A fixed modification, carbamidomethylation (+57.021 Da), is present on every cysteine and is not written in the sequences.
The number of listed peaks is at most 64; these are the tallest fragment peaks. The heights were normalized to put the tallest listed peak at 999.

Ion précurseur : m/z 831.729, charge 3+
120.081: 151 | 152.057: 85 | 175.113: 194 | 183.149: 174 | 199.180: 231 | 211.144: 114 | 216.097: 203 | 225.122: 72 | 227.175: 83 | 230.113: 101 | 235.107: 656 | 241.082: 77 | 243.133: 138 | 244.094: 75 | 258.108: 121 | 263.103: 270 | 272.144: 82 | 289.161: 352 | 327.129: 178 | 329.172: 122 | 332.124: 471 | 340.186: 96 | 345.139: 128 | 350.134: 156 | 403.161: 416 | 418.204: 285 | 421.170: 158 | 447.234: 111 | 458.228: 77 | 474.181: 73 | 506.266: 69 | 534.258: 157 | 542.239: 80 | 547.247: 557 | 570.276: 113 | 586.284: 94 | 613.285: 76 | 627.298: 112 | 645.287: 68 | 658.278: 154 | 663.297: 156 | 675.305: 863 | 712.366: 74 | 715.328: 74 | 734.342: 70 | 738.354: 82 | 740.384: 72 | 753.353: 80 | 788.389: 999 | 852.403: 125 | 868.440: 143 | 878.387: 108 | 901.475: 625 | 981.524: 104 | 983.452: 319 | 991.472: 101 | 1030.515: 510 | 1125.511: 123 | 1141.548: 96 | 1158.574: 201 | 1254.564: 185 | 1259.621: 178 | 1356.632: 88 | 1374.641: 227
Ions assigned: 289.161 [y2]; 418.204 [y3]; 547.247 [y4]; 675.305 [y5]; 788.389 [y6]; 901.475 [y7]; 1030.515 [y8]; 1158.574 [y9]; 1259.621 [y10]; 1374.641 [y11]; 263.103 [b2]; 350.134 [b3]; 421.170 [b4]; 534.258 [b5]; 663.297 [b6]; 878.387 [b8]; 991.472 [b9]; 658.278 [y5-NH3]; 1141.548 [y9-NH3]; 1356.632 [y11-H2O]; 332.124 [b3-H2O]; 403.161 [b4-H2O]; 645.287 [b6-H2O]; 235.107 [a2]; 199.180 [LL-CO internal]; 216.097 [SQ internal]; 225.122 [LE-H2O internal]; 227.175 [LL internal]; 230.113 [TQ internal]; 243.133 [LE internal]; 244.094 [QD internal]; 258.108 [QE internal]; 327.129 [ESQ-H2O internal]; 345.139 [ESQ internal]; 458.228 [LESQ internal]; 474.181 [DTQE internal]; 120.081 [imm(F)]
Hits:
#1 DFSALESQLQDTQELLQEENR 99%
Explained intensity: 76% | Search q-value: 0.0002 | Protein match: Myosin-9 (MYH9, P35579) | Location: 1302-1322 | Protein's organism: Homo sapiens | Neutral mass: 2492.165 Da | Residues the ladder does not order: D1-F2, S7-Q8, N20-R21

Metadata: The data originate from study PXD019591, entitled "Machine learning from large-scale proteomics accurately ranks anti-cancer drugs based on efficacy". Source species: Homo sapiens. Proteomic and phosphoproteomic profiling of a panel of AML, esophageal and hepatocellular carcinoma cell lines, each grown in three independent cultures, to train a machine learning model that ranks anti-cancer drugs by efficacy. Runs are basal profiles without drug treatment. Proteolytic enzyme: trypsin. Acquisition was done on Q Exactive Plus.